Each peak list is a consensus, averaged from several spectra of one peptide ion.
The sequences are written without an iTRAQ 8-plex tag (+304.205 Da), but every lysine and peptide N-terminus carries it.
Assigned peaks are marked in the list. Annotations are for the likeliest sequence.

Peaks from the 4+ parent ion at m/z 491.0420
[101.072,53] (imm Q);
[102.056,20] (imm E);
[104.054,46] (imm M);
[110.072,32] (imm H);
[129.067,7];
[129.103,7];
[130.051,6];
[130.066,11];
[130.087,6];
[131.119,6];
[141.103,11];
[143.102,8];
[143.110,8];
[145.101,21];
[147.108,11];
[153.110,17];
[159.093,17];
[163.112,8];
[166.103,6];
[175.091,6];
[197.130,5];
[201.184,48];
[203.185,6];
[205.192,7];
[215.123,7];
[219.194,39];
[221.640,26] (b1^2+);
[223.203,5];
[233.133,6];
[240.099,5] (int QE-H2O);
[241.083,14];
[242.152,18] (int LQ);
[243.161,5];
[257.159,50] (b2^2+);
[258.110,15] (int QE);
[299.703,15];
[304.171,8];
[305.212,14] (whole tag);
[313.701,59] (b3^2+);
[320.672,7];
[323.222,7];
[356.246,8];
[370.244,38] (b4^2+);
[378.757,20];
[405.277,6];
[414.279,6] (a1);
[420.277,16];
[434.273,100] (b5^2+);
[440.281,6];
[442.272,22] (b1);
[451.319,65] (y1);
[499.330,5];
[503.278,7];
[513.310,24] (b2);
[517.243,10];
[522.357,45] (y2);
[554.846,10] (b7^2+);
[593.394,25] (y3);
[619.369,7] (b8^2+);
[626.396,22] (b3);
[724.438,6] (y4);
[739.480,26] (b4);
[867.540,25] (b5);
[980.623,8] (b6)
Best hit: HALLQIQEMAAK - very high, 99%
Molecular formula: C73[13C]14H149N23[15N]2O23S
Calculated mass: 1960.1389 Da
Matched intensity: 65%
Bonds covered: 11 of 11
Source protein: PFL-like enzyme TdcE (tdcE, P42632)
Species: Escherichia coli
Order not fixed by the main ion series: none

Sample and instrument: Sample origin: Escherichia coli. The method of fragmentation was HCD.